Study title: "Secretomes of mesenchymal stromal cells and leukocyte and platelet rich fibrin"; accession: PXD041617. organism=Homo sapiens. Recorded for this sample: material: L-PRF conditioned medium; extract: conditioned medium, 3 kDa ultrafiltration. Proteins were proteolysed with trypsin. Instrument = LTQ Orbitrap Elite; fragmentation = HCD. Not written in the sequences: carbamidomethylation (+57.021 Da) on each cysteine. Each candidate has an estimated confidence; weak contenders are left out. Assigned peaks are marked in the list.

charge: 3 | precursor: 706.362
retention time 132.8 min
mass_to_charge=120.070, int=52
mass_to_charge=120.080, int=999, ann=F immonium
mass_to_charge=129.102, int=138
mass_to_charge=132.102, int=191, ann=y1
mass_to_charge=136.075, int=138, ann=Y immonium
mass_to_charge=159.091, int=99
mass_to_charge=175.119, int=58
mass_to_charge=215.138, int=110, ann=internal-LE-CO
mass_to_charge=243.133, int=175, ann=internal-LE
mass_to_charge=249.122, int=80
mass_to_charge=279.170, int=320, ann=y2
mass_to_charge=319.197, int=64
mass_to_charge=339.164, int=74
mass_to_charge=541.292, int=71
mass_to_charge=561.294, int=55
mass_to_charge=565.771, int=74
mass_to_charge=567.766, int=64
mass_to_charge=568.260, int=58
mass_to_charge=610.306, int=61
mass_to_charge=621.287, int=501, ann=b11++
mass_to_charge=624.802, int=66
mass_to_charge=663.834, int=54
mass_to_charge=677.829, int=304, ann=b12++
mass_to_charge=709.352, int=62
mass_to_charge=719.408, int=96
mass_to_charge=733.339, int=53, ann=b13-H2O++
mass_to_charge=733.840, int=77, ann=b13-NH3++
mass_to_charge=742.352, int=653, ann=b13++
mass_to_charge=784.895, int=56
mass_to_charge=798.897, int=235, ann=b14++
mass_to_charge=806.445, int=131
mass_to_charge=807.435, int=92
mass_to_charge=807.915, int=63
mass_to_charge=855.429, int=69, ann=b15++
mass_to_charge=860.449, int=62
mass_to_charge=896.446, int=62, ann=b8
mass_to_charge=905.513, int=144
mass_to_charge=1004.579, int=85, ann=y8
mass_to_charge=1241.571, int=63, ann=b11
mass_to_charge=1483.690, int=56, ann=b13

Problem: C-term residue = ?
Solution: It is leucine or isoleucine (L/I).

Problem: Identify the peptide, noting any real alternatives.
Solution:
#1 KPLHYAADCGQLEILEFL (0.99)

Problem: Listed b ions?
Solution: b8, b11, b12, b13, b14 and b15.

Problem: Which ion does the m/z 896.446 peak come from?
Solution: m/z 896.446 represents b8, namely the first 8 residues (KPLHYAAD), charge 1+.

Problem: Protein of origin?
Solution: Myotrophin (MTPN, P58546), residues 37 to 54.

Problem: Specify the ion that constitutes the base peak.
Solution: The identity of the m/z 120.080 peak is F immonium: the immonium ion of phenylalanine.